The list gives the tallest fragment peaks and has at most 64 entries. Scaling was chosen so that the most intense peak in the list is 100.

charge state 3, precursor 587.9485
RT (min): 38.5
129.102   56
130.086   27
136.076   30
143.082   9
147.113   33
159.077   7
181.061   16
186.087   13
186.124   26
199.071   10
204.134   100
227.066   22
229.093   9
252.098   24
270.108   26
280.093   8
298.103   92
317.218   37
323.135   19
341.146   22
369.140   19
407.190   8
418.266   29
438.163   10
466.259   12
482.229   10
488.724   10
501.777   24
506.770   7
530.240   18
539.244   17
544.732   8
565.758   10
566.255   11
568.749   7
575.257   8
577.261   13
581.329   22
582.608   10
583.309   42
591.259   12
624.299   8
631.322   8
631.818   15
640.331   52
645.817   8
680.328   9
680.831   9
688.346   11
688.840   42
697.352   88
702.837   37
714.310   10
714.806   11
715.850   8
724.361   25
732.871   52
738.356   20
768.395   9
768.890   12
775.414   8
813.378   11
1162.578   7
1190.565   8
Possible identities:
* (-18.01)-EDAANNYARGHYTIGK, 75%
Ions assigned: y1-H2O = 129.10 | y1-NH3 = 130.09 | Y immonium = 136.08 | int(AA) = 143.08 | y1 = 147.11 | int(AN) = 186.09 | y2-H2O = 186.12 | a2 = 199.07 | y2 = 204.13 | b2 = 227.07 | int(NN) = 229.09 | a3 = 270.11 | b3-H2O = 280.09 | b3 = 298.10 | y3 = 317.22 | a4 = 341.15 | b4 = 369.14 | y4 = 418.27 | y8++ = 466.26 | y9++ = 501.78 | y5 = 581.33 | y10++ = 583.31 | b11++ = 591.26 | y11-H2O++ = 631.32 | y11-NH3++ = 631.82 | y11++ = 640.33 | y12-H2O++ = 688.35 | y12-NH3++ = 688.84 | y12++ = 697.35 | b13-H2O++ = 714.31 | b13-NH3++ = 714.81 | y13-NH3++ = 724.36 | y13++ = 732.87 | y14++ = 768.40 | y14++ M+1 = 768.89 | y7 = 775.41

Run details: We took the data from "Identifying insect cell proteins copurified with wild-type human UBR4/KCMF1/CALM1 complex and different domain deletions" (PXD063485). Species sampled: Trichoplusia ni. Recorded for this sample: strain: High Five cells; material: purified recombinant human UBR4/KCMF1/CALM1 complex with copurified insect proteins; extract: HisTrap affinity and size-exclusion purification. Protein digestion was performed with trypsin. Instrument: Orbitrap Exploris 480; fragmentation: HCD.